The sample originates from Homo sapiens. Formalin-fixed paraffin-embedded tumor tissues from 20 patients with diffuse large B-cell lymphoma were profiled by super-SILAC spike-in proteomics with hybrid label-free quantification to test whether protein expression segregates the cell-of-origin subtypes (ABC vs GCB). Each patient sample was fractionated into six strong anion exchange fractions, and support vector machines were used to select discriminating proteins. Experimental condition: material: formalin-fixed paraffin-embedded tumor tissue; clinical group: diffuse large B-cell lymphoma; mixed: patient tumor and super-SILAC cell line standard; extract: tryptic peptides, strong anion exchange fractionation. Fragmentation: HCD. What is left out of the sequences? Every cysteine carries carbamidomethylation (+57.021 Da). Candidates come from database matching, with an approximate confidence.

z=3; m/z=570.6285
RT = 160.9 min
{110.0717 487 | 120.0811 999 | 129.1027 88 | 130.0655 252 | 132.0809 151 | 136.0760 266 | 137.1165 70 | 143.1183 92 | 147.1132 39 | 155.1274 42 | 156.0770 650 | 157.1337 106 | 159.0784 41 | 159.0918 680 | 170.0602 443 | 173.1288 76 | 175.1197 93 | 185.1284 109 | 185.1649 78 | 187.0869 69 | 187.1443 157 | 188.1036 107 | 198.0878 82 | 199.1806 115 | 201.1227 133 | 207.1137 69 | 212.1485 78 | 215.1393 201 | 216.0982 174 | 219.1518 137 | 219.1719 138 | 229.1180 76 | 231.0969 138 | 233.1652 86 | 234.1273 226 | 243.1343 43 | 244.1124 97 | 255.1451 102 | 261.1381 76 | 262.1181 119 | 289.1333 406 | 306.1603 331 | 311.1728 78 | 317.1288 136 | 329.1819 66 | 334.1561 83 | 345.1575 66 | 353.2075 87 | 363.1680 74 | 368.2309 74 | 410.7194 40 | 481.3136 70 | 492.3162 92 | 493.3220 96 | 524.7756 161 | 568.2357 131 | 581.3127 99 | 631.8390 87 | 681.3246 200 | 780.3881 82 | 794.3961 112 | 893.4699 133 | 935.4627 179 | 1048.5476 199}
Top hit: WFNTILDDSHLLVH
Match confidence: 99%
Mods: none; Elemental formula: C80H116N20O22; Calculated mass: 1708.8573 Da; Error: +3.7 ppm; Share of listed intensity explained: 55%; Cleavages seen: 11 of 13; Protein match: RNA helicase aquarius (AQR, O60306); Protein positions: 269-282; Taxon: Homo sapiens; Observed mass: 1708.864 Da
Peak identities: {"120.0811": "imm F", "159.0918": "imm W", "156.0770": "y1", "110.0717": "imm H", "306.1603": "a2", "215.1393": "internal-TI", "1048.5476": "y9", "935.4627": "y8", "216.0982": "internal-NT", "524.7756": "y9^2", "187.1443": "internal-TI-28", "201.1227": "internal-LD-28", "262.1181": "internal-FN", "188.1036": "internal-NT-28", "255.1451": "y2", "581.3127": "y10^2", "631.8390": "y11^2", "353.2075": "y6^2", "334.1561": "b2", "198.0878": "internal-NT-18", "311.1728": "internal-NTI-18", "229.1180": "internal-LD", "368.2309": "y3", "363.1680": "internal-FNT", "481.3136": "y4", "345.1575": "internal-FNT-18", "329.1819": "internal-NTI", "410.7194": "y7^2"}